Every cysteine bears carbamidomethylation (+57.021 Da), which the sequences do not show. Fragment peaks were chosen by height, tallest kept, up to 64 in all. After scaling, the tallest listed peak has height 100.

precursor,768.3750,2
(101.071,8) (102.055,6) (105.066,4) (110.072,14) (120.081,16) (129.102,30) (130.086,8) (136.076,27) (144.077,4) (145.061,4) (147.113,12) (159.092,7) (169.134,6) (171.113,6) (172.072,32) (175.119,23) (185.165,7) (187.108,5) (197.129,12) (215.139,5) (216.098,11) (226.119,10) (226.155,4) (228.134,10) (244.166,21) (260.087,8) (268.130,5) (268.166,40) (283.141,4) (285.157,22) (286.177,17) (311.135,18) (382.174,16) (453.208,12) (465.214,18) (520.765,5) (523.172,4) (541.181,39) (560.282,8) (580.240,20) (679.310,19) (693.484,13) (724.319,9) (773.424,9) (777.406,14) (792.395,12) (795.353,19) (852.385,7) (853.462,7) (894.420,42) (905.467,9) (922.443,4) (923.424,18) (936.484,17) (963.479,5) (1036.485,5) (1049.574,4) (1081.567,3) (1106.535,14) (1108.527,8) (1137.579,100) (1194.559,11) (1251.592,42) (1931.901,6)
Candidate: NGLGSSDLLVDCGTK, probability 0.99
Modified residues: only the fixed ones
Calculated mass: 1534.7297 Da
Precursor mass error: +3.7 ppm
Protein's organism: Trypanosoma brucei
Observed mass: 1534.735 Da
Stretches of unproven order: N1-G2, S5-L8, C12-T14
Ions assigned: y12+ 1251.592; b2+ 172.072; y1-H2O+ 129.102; b3+ 285.157; y5+ 580.240; y6+ 679.310; y4+ 465.214; y7+ 792.395; y1+ 147.113; y11+ 1194.559; int GLG 228.134; y1-NH3+ 130.086; b3-NH3+ 268.130; a2+ 144.077

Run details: Sample: Trypanosoma brucei. Conditions of this sample: material: cells; time: bloodstream form. Peptides were produced with trypsin as the protease. The experiment used Q Exactive as its mass spectrometer. Fragment m/z values are singly charged equivalents where a charge could be assigned, and as recorded otherwise.